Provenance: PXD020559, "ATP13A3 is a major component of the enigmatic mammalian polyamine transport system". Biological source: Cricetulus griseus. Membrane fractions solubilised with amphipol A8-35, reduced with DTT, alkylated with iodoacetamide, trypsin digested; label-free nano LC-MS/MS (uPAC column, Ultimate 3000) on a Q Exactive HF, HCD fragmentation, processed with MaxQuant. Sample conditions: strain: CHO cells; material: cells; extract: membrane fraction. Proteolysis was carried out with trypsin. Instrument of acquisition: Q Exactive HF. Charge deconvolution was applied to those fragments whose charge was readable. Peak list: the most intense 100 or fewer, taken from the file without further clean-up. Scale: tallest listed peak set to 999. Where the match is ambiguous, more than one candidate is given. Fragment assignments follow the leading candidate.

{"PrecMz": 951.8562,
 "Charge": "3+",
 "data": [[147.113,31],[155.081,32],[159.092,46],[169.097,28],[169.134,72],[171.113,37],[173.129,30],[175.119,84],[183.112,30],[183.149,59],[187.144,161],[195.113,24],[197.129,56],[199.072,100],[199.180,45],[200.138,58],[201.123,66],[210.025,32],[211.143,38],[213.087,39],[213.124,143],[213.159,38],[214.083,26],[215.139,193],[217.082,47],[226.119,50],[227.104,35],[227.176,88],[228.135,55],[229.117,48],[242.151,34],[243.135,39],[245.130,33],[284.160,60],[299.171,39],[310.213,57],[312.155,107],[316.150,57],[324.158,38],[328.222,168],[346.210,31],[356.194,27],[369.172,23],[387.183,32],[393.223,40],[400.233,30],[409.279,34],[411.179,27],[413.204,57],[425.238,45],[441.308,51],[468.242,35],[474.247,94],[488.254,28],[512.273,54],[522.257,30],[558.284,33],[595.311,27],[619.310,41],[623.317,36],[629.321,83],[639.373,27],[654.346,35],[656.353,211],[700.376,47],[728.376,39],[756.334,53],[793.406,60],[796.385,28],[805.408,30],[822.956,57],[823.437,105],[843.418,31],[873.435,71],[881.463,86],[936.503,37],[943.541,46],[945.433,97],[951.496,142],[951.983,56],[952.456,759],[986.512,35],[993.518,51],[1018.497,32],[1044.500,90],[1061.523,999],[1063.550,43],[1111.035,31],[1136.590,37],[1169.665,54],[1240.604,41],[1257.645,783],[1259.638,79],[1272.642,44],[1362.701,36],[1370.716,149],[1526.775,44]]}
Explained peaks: 155.081 [internal PG], 169.097 [internal PA], 171.113 [internal LG], 175.119 [y1], 183.149 [internal LP-28], 187.144 [a2], 197.129 [b2-18], 199.072 [internal SE-18], 199.180 [internal LL-28], 201.123 [internal EV-28], 211.143 [internal LP], 213.159 [internal LV], 215.139 [b2], 217.082 [internal SE], 227.176 [internal LL], 229.117 [internal EV], 243.135 [internal EL], 310.213 [b3-18], 316.150 [internal VSE], 328.222 [b3], 409.279 [internal VLPV], 441.308 [b4], 488.254 [y4], 629.321 [y12^2], 656.353 [y6], 793.406 [y7], 1044.500 [y10-17], 1061.523 [y10], 1240.604 [y12-17], 1257.645 [y12], 1370.716 [y13]
Proposed peptide: TLLLVSELGLESEVLPVPGNHPAAQNR
Conf.: strong
Next best: none
Mods: none
Chemical formula: C126H209N35O40
Precursor mass error: +2.5 ppm
Share of listed intensity explained: 51%
Bond coverage: 10 of 26
Residues whose order the peaks leave open: T1-L2, V5-V14, P16-V17, P18-N20, P22-A23, A24-N26